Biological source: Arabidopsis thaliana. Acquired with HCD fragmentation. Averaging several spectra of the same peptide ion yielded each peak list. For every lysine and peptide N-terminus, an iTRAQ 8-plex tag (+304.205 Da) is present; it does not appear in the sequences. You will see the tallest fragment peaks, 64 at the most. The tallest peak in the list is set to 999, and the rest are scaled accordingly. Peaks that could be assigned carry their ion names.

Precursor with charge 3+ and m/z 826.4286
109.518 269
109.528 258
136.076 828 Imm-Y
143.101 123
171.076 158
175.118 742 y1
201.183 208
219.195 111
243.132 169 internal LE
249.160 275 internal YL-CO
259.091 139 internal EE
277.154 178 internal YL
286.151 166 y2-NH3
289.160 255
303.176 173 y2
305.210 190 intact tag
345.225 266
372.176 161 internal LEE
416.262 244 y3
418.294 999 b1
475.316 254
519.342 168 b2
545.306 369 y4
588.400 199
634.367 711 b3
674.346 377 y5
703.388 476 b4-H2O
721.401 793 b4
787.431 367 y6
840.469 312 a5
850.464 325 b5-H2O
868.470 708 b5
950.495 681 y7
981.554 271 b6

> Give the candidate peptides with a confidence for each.
LTDSFLDGTSSVYLEELQR - high

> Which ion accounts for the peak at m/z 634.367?
That's b3 at m/z 634.367, in other words the first 3 residues (LTD), charge 1+.